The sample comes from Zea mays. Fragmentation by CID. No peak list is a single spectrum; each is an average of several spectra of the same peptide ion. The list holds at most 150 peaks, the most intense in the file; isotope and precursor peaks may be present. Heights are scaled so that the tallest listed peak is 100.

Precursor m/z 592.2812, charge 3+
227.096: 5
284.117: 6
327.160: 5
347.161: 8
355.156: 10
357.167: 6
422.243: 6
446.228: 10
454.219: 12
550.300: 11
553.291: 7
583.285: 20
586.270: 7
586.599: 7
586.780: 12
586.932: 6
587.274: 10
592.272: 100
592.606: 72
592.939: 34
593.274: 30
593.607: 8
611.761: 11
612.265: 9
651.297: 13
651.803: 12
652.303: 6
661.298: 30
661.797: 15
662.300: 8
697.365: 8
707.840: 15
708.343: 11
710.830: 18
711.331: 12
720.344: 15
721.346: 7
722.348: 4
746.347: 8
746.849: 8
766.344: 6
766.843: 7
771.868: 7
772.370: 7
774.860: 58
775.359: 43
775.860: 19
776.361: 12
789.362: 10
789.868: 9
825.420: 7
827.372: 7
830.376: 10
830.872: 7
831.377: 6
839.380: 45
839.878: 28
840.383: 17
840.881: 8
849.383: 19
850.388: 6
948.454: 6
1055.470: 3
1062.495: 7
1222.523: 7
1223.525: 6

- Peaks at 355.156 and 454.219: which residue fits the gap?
  The interval measures 99.063 and matches valine (V), residue mass 99.068.

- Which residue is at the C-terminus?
  Arginine, R.

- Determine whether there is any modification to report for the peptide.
  Yes, it bears carbamidomethylation on C7.

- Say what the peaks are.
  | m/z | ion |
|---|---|
| 347.16 | y(3) |
| 446.23 | y(4) |
| 583.29 | y(5) |
| 720.34 | y(6) |
| 849.38 | y(7) |
| 948.45 | y(8) |
| 1062.50 | y(9) |
| 1222.52 | y(10) |
| 611.76 | y(10)^2 |
| 661.30 | y(11)^2 |
| 710.83 | y(12)^2 |
| 746.35 | y(13)^2 |
| 774.86 | y(14)^2 |
| 839.38 | y(15)^2 |
| 227.10 | b(2) |
| 284.12 | b(3) |
| 355.16 | b(4) |
| 454.22 | b(5) |
| 553.29 | b(6) |
| 827.37 | b(8) |
| 1055.47 | b(10) |
| 766.34 | y(14)-17^2 |
| 830.38 | y(15)-18^2 |
| 327.16 | a(4) |
| 586.27 | prec-18^3 |
| 592.27 | prec^3 |
| 357.17 | int. EGAV |
| 586.60 | prec-18^3 13C |
| 586.93 | prec-18^3 13C2 |
| 587.27 | prec-18^3 13C3 |
| 592.61 | prec^3 13C |
| 592.94 | prec^3 13C2 |
| 593.27 | prec^3 13C3 |
| 612.27 | y(10)^2 13C |
| 661.80 | y(11)^2 13C |
| 662.30 | y(11)^2 13C2 |
| 711.33 | y(12)^2 13C |
| 721.35 | y(6) 13C |
| 722.35 | y(6) 13C2 |
| 746.85 | y(13)^2 13C |
| 766.84 | y(14)-17^2 13C |
| 775.36 | y(14)^2 13C |
| 775.86 | y(14)^2 13C2 |
| 776.36 | y(14)^2 13C3 |
| 830.87 | y(15)-18^2 13C |
| 831.38 | y(15)-18^2 13C2 |
| 839.88 | y(15)^2 13C |
| 840.38 | y(15)^2 13C2 |
| 840.88 | y(15)^2 13C3 |
| 850.39 | y(7) 13C |
| 1223.53 | y(10) 13C |

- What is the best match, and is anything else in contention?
  PEGAVVC[Carbamidomethyl]NVEHHVGDR
Est. probability: 99%
Runners-up: none in contention